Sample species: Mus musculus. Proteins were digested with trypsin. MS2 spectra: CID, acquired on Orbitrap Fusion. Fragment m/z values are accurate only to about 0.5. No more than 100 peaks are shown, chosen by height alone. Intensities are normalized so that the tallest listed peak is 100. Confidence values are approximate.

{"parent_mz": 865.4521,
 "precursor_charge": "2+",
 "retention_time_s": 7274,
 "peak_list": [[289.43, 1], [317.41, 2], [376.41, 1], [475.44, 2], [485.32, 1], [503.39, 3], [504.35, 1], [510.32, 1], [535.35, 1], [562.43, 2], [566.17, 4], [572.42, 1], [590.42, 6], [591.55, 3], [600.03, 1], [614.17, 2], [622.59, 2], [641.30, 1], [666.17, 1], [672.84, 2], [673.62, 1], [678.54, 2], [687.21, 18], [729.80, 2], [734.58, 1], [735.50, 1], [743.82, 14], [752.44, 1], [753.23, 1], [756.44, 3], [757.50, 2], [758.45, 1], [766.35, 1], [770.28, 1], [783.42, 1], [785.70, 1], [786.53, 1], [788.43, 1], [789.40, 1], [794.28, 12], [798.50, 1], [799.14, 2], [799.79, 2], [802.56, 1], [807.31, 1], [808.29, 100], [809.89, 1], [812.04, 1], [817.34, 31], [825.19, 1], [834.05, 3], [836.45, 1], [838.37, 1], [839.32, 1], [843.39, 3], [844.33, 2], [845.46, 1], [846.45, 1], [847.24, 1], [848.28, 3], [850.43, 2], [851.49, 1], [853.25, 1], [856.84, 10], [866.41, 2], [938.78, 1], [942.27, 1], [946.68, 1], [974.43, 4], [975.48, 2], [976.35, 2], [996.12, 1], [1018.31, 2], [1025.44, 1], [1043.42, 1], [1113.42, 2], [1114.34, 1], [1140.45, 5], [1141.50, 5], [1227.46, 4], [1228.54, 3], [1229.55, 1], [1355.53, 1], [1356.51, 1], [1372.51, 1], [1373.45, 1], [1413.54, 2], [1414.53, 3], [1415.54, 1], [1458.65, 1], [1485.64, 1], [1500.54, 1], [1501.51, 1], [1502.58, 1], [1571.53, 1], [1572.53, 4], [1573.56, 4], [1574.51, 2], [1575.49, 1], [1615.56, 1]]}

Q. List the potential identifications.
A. [TMT6plex]-SWSPTGERLELEP (high, 99%)

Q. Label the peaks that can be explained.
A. b2 503.39 | b2 13C 504.35 | b3 590.42 | b3 13C 591.55 | b4 687.21 | b11^2 743.82 | y6 756.44 | y6 13C 757.50 | b12^2 808.29 | a6 817.34 | b7 974.43 | b7 13C 975.48 | y10 1140.45 | y11 1227.46 | y11 13C 1228.54 | y12 1413.54

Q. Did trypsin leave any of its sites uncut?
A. Total missed: 1 (after R8).

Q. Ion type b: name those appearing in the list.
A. b2, b3, b4, b7, b11 and b12.

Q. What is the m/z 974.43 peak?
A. The peak at m/z 974.43 is assigned to b7, which represents the first 7 residues (SWSPTGE), charge 1+.